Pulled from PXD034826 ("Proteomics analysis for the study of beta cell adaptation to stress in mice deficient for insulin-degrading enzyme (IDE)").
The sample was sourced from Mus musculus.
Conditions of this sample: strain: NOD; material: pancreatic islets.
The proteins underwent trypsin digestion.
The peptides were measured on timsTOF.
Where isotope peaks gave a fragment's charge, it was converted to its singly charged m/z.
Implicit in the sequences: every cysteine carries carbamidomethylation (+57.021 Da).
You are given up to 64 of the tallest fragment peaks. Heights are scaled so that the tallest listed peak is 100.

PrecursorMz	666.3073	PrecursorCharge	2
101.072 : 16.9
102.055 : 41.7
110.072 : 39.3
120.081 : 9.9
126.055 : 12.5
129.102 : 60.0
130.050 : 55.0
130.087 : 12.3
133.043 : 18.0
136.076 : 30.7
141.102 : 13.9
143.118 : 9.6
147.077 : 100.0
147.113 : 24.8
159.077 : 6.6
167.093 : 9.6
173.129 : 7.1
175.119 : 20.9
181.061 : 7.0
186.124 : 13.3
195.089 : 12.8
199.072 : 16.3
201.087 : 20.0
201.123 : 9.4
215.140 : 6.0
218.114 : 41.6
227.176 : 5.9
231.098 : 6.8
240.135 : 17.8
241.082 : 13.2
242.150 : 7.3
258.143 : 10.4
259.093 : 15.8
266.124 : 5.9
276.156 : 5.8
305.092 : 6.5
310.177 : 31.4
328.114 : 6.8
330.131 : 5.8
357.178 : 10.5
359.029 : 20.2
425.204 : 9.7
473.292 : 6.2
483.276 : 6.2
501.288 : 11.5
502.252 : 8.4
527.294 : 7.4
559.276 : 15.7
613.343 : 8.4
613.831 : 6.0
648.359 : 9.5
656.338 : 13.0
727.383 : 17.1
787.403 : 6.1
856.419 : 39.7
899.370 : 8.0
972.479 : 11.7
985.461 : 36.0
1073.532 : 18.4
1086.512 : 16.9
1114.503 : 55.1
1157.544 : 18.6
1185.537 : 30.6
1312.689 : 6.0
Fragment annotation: 147.077 (y1 +Q); 218.114 (y2 +A); 527.294 (b4); 656.338 (b5 +E); 856.419 (b7 +AE); 985.461 (b8 +E); 1114.503 (b9 +E); 1185.537 (b10 +A); 130.050 (y1-NH3); 201.087 (y2-NH3); 330.131 (y3-NH3); 1086.512 (a9); 1157.544 (a10); 101.072 (Imm-Q); 102.055 (Imm-E)
Likeliest peptide: RQLEEAEEEAQ
Posterior probability: 0.99
Next best: none in contention
PTMs: none | Formula: C53H86N16O24 | Calculated monoisotopic mass: 1330.6001 Da | Precursor error: -0.0 ppm | Bonds covered: 6 of 10 | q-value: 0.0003 | Species: Mus musculus | Precursor neutral mass: 1330.600 Da | Peptide ends: one end was not made by the enzyme